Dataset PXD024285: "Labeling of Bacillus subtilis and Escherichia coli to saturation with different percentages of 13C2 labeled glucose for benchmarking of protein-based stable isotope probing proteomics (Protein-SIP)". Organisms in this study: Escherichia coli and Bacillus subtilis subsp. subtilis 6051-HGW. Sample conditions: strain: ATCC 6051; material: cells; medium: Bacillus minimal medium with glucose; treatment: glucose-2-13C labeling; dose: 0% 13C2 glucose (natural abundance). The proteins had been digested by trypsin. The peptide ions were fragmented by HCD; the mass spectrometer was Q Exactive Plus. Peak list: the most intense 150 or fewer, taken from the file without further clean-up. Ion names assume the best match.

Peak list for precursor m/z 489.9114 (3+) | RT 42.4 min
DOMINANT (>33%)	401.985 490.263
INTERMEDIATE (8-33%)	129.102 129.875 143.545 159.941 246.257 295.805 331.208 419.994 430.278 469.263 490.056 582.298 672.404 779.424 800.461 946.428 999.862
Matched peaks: 331.208 y3 +VGR | 430.278 y4 +V | 672.404 y6 +IE | 800.461 y7 +Q | 469.263 y8 2+ +H | 582.298 y10-NH3 2+
Sequence: ASENEHQIEVVGR
Confidence: strong, 90%
Mods: none | Chemical formula: C60H98N20O23 | Calculated monoisotopic mass: 1466.7114 Da | Share of listed intensity explained: 29% | Bonds covered: 5 of 12 | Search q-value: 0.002 | Measured neutral mass: 1466.712 Da | Order not fixed by the main ion series: A1-E5, I8-E9, V11-R13